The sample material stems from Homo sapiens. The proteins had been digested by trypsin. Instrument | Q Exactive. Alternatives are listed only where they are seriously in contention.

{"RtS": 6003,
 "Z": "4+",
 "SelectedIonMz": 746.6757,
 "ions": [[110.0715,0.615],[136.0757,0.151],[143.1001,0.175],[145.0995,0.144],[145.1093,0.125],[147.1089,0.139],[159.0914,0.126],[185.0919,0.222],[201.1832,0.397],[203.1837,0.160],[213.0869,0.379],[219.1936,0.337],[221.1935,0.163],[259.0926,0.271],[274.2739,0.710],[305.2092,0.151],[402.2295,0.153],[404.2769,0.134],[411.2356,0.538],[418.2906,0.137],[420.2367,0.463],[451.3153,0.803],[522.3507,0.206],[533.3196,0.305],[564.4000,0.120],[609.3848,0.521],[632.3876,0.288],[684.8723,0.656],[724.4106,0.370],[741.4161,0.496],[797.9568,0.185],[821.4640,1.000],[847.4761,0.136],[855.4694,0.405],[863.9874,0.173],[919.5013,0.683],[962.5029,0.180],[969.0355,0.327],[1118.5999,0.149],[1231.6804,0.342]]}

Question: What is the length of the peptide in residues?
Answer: Residue count: 22.

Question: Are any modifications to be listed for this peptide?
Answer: Yes, this peptide carries an iTRAQ 8-plex tag on the N-terminus, deamidation on N6 and an iTRAQ 8-plex tag on K22.

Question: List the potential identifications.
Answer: [iTRAQ8plex]-DIVTNN[Deamidated]GVIHLIDQVLIPDSAK[iTRAQ8plex], probability 0.98

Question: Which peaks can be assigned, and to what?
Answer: y1 (451.3153), y2 (522.3507), y3 (609.3848), y4 (724.4106), y5 (821.4640), y5^2+ (411.2356), b1 (420.2367), b2 (533.3196), b3 (632.3876), b5 (847.4761), b6 (962.5029), b8 (1118.5999), b9 (1231.6804), b10^2+ (684.8723), b11^2+ (741.4161), b12^2+ (797.9568), b13^2+ (855.4694), b14^2+ (919.5013), b15^2+ (969.0355), y5-18^2+ (402.2295), internal-PD-28 (185.0919), internal-PD (213.0869), imm. H (110.0715), cleaved tag (305.2092)

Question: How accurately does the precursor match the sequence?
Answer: By calculation the m/z is 746.6786, which means an error of -3.8 ppm.

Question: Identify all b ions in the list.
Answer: b1, b2, b3, b5, b6, b8, b9, b10, b11, b12, b13, b14 and b15.

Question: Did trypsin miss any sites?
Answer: Missed cleavages: none.

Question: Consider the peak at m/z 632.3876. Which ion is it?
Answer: Peak at m/z 632.3876, assigned b3: the first 3 residues (DIV), charge 1+.